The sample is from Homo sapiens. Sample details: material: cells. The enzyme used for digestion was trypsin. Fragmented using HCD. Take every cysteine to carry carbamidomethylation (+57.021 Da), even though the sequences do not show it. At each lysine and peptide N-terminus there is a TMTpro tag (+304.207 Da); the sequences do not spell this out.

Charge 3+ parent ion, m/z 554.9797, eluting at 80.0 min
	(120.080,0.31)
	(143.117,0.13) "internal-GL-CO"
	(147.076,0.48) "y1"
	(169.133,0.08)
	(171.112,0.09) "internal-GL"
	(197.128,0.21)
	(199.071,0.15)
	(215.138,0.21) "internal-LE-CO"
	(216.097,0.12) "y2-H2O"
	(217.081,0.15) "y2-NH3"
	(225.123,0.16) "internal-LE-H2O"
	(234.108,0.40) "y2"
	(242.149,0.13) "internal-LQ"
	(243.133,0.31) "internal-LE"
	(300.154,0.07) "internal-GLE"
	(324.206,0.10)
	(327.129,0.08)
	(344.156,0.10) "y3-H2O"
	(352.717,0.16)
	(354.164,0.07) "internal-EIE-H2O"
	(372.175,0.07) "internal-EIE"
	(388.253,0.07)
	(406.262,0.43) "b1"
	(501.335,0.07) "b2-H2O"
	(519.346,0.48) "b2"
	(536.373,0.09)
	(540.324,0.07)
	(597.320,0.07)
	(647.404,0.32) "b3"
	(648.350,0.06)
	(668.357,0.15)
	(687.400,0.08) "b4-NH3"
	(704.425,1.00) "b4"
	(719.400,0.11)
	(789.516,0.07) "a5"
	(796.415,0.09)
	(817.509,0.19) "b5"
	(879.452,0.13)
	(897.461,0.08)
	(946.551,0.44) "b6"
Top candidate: TLQGLEIELQSQ
P(correct): 80%
Other contenders: TIQGLEIELQSQ (confidence 20%)
These differ only by I and L, which have the same mass.